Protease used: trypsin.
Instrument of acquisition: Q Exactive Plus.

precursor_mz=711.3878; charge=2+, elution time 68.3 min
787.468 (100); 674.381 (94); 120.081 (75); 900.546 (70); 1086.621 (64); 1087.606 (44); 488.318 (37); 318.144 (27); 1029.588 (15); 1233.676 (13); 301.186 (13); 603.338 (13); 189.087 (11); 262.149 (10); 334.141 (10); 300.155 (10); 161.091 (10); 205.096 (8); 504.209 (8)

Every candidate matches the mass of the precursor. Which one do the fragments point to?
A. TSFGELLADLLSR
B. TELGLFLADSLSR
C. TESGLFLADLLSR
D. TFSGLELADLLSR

Option: A; peptide: TSFGELLADLLSR. Counting the matched b and y ions gives 10 for A, 1 for B, 5 for C and 7 for D.

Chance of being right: 99%
What each peak is: 120.081 imm. F; 161.091 a2; 189.087 b2; 205.096 internal FG; 262.149 y2; 300.155 internal GEL; 318.144 b3-18; 334.141 internal FGE; 488.318 y4; 504.209 b5-18; 603.338 y5; 674.381 y6; 787.468 y7; 900.546 y8; 1029.588 y9; 1086.621 y10; 1233.676 y11